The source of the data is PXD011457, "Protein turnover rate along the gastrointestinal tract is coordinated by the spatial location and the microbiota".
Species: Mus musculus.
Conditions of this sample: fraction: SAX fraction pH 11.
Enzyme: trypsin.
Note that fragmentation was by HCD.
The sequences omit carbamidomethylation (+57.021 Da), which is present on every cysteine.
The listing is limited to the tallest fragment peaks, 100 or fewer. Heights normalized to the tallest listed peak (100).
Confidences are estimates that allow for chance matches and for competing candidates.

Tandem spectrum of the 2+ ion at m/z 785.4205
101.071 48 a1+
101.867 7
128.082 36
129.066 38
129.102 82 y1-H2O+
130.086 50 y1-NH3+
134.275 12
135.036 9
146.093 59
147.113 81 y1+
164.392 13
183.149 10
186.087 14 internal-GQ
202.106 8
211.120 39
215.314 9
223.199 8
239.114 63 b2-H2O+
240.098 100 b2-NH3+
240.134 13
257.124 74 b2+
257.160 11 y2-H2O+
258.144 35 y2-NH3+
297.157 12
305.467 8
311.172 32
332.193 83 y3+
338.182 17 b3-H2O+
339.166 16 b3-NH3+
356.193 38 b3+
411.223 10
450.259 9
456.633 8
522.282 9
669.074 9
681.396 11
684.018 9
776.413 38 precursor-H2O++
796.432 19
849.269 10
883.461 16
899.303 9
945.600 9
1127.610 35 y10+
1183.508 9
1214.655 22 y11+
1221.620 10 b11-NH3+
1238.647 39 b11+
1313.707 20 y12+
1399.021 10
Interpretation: QQVSPIRNLSDGQK - 0.90
Modified residues: none | Matched intensity: 66% | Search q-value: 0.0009 | Neutral mass: 1568.826 Da